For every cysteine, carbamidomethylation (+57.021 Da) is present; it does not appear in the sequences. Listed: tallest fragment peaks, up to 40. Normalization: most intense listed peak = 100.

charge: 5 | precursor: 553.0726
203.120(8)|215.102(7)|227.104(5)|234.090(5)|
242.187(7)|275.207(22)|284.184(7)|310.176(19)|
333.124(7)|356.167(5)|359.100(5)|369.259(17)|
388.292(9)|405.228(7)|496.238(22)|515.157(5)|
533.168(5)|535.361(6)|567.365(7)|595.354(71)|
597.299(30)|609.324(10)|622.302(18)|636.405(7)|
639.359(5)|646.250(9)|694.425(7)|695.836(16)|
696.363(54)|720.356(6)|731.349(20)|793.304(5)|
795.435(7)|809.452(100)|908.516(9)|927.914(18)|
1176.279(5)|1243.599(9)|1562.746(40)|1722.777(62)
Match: LVRPEVDVMCTAFHDN(-17.03)EETFLKK 0.70
Measured neutral mass: 2760.327 Da
Annotation: internal VD = 215.10 | internal PE = 227.10 | internal LK = 242.19 | y2 = 275.21 | internal CTA = 333.12 | b3 = 369.26 | y3 = 388.29 | b7(2+) = 405.23 | y4 = 535.36 | a5 = 567.37 | b5 = 595.35 | y10(2+) = 622.30 | y5 = 636.41 | b6 = 694.43 | y11(2+) = 695.84 | y12(2+) = 731.35 | b7 = 809.45 | b8 = 908.52 | y10 = 1243.60 | y13 = 1562.75 | y14 = 1722.78

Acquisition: Sample organism: Homo sapiens. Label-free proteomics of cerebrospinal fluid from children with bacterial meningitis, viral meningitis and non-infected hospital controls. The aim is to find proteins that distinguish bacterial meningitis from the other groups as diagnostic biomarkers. The sample: material: cerebrospinal fluid. Protease: trypsin. MS/MS acquired on Q Exactive. Charge deconvolution was applied to those fragments whose charge was readable.